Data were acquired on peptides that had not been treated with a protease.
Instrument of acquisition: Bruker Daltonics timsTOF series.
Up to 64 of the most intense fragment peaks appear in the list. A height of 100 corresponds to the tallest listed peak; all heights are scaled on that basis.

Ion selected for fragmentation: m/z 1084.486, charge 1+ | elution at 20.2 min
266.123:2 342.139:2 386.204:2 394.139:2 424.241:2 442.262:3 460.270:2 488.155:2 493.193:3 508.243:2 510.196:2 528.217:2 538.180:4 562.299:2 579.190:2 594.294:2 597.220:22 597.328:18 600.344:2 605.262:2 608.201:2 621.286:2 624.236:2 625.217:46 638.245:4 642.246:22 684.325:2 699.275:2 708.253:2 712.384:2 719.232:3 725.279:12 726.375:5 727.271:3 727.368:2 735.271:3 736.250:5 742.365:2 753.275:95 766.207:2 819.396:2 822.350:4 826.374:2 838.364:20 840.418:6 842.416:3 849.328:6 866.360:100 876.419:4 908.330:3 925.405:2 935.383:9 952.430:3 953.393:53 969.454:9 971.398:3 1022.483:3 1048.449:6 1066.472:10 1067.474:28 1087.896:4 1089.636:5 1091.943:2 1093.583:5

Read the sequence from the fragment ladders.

Precursor (1+) at m/z 1084.486: neutral mass 1083.479 Da.

y series, read from the C-terminus, beginning at water plus a proton (19.018):
y(n) 460.270: +441.252 = a gap, not read here
y(n) 597.328: +137.058 = H
y(n) 726.375: +129.047 = E
y(n) 840.418: +114.043 = N
y(n) 969.454: +129.036 = E
Intact peptide (MH+) less the final y ion: 115.03 = D

Series: b; read from: N-terminus; start: a proton (1.007):
b(n) 488.155: +487.148 = a gap, not read here
b(n) 625.217: +137.062 = H
b(n) 753.275: +128.058 = Q
b(n) 866.360: +113.085 = L/I
b(n) 953.393: +87.033 = S
Subtract the last b ion from the whole peptide (MH+, less water): 113.08 = L/I

The match is the peptide DENEHQLSL. Its calculated mass is 1083.483 Da. The mass differences alone cannot distinguish L from I.

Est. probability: 99%
Peak annotations: y4 (460.270); y5 +H (597.328); y6 +E (726.375); y7 +N (840.418); y8 +E (969.454); b4 (488.155); b5 +H (625.217); b6 +Q (753.275); b7 +L (866.360); b8 +S (953.393); y4-H2O (442.262); y8-NH3 (952.430); b5-NH3 (608.201); b6-H2O (735.271); b6-NH3 (736.250); b7-NH3 (849.328); b8-H2O (935.383); a5 (597.220); a6 (725.279); a7 (838.364); a8 (925.405); p-H2O (1066.472); p-NH3 (1067.474); internal HQ (266.123); internal EHQL (508.243); internal ENEH (510.196); y6 isotope (727.368)